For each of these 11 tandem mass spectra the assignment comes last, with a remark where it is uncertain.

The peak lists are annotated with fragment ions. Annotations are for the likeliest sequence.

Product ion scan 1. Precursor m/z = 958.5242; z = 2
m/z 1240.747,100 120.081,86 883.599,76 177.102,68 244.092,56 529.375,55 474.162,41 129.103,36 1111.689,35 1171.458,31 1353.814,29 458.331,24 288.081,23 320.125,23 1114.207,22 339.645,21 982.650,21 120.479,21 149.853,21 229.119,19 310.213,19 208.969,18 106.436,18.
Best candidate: unknown

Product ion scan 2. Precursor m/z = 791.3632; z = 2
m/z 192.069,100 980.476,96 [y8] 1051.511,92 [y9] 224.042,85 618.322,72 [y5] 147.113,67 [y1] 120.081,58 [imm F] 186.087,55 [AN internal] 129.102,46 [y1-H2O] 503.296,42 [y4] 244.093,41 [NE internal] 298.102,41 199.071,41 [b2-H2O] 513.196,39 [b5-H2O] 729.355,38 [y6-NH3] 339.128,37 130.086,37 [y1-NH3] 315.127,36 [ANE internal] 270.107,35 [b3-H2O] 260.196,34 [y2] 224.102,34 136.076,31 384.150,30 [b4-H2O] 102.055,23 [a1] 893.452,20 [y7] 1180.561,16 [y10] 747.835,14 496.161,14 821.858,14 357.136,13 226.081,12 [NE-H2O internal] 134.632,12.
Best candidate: ESANEASFQN(deam)GWLK
Probability correct: 99%
Protein match: 2-succinylbenzoate--CoA ligase (menE, P23971)
Order not fixed by the main ion series: E1-N4, F8-Q9, G11-W12

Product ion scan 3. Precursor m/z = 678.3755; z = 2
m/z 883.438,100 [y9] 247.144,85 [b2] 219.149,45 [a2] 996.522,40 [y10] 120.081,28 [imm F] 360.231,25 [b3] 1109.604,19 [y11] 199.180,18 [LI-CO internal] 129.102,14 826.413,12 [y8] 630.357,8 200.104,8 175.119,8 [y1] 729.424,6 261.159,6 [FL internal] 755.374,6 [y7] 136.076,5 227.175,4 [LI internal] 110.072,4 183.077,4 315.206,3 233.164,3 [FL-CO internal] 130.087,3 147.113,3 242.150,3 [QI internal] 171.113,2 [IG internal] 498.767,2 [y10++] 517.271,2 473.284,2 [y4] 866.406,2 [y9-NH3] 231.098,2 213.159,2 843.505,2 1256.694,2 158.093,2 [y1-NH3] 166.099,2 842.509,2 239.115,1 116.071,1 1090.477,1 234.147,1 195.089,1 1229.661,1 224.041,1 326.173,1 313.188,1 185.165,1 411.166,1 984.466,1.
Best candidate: VFLIGAN(-nh3)GQIGQR
Probability correct: 50%
Runners-up: VFLIGANGQ(-nh3)IGQR (confidence 20%)
The site of the modification is ambiguous.

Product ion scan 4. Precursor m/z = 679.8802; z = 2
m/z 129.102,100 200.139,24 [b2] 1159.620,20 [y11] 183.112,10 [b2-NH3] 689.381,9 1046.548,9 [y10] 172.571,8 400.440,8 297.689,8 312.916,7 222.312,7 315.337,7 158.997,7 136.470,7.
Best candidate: KAITTLGGELENI
Probability correct: 60%

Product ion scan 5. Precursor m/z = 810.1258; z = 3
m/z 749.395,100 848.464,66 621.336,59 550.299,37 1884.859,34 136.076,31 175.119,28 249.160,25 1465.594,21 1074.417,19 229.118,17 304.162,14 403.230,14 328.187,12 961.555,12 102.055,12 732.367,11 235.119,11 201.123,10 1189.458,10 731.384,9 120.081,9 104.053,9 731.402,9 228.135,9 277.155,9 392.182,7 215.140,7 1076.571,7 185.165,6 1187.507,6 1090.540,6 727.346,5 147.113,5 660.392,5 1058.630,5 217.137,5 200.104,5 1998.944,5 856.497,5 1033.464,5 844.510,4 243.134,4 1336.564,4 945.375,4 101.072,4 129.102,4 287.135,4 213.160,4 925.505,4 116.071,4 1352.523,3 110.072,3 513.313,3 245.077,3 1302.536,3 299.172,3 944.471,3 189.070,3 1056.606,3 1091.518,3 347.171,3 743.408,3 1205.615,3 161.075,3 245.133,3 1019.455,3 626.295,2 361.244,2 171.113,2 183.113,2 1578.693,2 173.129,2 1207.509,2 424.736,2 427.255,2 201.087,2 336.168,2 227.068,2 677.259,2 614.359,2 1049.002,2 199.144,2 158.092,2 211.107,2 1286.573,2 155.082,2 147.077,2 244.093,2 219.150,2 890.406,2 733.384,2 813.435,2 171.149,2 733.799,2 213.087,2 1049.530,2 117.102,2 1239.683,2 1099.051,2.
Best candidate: unknown

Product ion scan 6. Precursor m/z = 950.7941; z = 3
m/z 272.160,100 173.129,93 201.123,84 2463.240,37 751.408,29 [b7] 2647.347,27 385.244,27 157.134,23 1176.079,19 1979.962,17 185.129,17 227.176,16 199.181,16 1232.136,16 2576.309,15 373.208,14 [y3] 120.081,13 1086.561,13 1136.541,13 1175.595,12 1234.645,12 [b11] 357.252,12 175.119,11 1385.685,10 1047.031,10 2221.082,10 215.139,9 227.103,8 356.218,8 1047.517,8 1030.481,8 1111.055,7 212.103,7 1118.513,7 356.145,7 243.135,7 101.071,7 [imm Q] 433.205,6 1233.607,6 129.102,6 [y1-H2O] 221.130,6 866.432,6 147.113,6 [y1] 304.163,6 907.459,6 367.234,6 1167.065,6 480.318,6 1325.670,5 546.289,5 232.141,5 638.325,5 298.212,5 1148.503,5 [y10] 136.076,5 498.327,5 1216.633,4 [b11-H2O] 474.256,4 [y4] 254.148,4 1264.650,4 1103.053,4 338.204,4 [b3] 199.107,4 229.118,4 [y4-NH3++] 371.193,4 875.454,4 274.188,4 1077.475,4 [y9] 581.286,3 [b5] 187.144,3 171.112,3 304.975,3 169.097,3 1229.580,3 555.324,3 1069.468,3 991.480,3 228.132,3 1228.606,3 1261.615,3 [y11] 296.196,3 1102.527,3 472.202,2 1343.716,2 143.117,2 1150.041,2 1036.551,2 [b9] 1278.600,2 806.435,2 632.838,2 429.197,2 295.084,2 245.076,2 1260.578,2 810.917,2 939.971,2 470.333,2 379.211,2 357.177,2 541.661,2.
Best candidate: Q(-nh3)LLQDLGREPTPEEIAEDMDLTPEK
Probability correct: 20%
Runners-up: QLLQ(-nh3)DLGREPTPEEIAEDMDLTPEK (confidence 15%)
The site of the modification is ambiguous.

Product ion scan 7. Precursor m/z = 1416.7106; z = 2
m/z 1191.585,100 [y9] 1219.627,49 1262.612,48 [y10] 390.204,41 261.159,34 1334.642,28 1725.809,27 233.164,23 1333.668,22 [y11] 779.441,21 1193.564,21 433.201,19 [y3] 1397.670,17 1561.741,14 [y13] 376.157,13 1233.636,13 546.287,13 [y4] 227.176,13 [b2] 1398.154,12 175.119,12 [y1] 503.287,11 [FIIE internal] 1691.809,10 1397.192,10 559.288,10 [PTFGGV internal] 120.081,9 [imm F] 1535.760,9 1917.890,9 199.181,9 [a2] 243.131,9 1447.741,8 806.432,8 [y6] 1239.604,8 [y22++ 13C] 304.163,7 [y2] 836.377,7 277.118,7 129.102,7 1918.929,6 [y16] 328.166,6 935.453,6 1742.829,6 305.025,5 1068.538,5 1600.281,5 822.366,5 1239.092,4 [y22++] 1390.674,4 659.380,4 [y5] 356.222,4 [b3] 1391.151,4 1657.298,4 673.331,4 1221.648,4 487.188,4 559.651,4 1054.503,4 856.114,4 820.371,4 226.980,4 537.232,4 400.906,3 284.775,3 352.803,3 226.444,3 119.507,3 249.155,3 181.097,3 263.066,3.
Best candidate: LLEPTFGGVN[+0.9840]LEDIAAPNC[+71.0371]FIIEER
Probability correct: 90%
Protein match: Bifunctional malic/malolactic enzyme (ytsJ, O34962)

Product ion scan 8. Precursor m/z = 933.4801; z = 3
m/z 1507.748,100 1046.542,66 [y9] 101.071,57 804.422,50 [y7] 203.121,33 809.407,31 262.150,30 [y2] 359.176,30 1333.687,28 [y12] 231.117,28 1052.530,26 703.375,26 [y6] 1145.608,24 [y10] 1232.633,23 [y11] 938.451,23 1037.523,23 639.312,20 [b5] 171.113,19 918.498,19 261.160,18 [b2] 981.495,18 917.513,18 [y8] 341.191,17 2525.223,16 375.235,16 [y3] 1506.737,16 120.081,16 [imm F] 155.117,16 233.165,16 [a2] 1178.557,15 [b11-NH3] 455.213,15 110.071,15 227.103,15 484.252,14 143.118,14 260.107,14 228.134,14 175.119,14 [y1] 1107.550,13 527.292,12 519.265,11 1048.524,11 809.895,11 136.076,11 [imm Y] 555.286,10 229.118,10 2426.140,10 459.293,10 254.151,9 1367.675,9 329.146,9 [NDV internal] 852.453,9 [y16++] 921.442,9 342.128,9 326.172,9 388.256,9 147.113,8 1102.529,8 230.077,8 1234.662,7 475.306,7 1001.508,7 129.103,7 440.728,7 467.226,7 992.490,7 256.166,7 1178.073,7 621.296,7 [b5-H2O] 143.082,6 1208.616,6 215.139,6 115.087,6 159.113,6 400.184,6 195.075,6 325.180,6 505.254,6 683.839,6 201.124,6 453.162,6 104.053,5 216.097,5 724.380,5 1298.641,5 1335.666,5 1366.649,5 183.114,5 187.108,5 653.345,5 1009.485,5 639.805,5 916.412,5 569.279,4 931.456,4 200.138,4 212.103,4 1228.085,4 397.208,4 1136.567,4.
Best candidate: IFNTYGPTEATVAVTSVEITNDVISR via the M+1 peak
Probability correct: 75%

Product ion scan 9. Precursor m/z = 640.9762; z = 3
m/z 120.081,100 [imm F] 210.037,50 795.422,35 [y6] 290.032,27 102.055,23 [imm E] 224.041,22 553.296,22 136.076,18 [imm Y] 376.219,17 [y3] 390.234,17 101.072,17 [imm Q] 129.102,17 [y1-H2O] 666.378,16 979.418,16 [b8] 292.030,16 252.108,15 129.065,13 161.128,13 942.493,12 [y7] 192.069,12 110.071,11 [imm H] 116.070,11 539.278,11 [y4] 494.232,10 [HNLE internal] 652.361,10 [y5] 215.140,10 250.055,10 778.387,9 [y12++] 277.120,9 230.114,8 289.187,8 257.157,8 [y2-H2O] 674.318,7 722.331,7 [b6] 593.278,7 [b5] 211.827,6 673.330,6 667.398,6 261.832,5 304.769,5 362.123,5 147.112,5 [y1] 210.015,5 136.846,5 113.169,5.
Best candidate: MPHNLEEQFE(me)IYTQK
Probability correct: 60%

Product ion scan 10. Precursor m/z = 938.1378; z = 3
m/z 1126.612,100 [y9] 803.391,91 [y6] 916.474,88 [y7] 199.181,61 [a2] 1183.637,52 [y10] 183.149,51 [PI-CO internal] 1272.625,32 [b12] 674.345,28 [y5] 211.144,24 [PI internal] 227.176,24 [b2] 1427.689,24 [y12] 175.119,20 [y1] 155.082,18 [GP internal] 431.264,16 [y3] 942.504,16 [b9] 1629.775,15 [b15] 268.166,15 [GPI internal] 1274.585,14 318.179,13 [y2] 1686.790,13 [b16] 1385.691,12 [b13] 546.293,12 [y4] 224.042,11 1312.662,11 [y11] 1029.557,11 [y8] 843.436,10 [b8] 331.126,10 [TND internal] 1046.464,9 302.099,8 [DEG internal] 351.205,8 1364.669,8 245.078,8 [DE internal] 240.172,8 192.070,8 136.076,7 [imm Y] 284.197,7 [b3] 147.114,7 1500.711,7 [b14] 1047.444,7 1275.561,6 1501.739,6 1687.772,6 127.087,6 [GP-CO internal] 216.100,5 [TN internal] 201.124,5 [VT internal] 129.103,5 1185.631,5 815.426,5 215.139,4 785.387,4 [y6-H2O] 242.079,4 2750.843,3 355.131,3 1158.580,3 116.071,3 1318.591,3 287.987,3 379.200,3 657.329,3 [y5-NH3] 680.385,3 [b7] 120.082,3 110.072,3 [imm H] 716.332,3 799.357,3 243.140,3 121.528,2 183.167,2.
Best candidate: LIGATSHYVTNDLDEGPIIEQDIE(me)R
Probability correct: 90%
Protein match: Formyltetrahydrofolate deformylase (purU, O34990)
Order not fixed by the main ion series: A4-H7, T10-D12

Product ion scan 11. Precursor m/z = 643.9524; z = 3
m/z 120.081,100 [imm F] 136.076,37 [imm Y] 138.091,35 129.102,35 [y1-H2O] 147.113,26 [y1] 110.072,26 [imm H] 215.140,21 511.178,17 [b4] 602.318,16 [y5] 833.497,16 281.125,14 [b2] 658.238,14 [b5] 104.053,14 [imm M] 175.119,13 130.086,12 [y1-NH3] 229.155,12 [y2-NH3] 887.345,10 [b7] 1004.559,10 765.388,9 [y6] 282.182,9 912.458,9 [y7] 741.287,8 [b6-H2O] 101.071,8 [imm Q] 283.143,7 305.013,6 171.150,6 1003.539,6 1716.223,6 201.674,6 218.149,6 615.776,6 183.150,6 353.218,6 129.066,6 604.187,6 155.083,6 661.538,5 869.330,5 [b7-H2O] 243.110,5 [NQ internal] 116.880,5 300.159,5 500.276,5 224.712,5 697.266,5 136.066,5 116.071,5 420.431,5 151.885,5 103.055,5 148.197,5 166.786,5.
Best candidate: HE(me)DDFTQMFYNQNVK
Probability correct: 85%
Order not fixed by the main ion series: H1-E2, T6-Q7, N11-V14

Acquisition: Source species: Bacillus subtilis subsp. subtilis str. 168. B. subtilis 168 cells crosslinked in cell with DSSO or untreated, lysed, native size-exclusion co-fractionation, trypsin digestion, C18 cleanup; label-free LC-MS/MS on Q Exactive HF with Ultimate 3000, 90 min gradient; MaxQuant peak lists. Proteins were proteolysed with trypsin.